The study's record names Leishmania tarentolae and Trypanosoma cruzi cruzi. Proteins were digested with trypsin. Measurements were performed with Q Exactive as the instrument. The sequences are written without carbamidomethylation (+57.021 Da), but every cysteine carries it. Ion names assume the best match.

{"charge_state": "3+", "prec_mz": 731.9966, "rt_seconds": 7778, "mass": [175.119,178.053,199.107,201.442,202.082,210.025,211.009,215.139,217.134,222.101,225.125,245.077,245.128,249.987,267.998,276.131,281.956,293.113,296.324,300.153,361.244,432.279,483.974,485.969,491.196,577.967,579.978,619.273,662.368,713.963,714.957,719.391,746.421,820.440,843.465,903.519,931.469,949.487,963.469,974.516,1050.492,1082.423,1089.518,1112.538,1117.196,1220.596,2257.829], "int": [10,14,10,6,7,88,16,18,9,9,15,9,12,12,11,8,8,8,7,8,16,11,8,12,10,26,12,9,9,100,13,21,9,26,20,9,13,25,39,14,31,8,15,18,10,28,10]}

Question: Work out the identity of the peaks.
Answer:
  820.440 y8
  949.487 y9
  719.391 y7
  1112.538 y10
  361.244 y3
  931.469 y9-H2O
  432.279 y4
  662.368 y6
  619.273 b5
  276.131 b2
  1082.423 b9

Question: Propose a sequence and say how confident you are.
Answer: QFVDEMSNMYETGTEATLK 0.99

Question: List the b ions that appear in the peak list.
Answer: b2, b5 and b9.

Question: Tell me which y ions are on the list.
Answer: y3, y4, y6, y7, y8, y9 and y10.

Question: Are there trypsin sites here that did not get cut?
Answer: The peptide contains none.

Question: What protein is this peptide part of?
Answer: Uncharacterized protein (C3747_28g48, A0A2V2X570, Trypanosoma cruzi), residues 387 to 405 (shared; other genes: 1).